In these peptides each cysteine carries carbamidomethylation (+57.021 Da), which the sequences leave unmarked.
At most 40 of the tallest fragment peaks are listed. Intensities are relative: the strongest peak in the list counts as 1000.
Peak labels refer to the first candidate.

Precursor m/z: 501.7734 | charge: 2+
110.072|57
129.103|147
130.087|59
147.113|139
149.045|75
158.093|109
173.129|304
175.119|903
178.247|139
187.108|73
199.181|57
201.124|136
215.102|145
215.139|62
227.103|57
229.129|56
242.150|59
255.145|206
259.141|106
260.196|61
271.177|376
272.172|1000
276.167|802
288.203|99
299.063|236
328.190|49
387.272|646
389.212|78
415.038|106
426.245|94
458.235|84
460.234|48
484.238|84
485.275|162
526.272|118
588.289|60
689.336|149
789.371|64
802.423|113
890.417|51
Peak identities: 147.113 y1 +K, 389.212 y4 +GAN, 526.272 y5 +H, 689.336 y6 +Y, 802.423 y7 +I, 201.124 b2 +SL, 129.103 y1-H2O, 130.087 y1-NH3, 173.129 a2, 110.072 immonium H
ID: SLIYHGANK [0.99]
Molecular formula: C45H71N13O13
Precursor error: +2.8 ppm
Intensity explained: 18%
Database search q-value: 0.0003
Protein match: Creatininase (Moth_2272, Q2RG80)
Protein positions: 102-110
Precursor neutral mass: 1001.532 Da

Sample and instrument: Sample source (organism): Moorella thermoacetica ATCC 39073. Conditions of this sample: strain: ATCC 39073. Protease used: trypsin. The peptide ions were fragmented by HCD; the mass spectrometer was Orbitrap Fusion Lumos.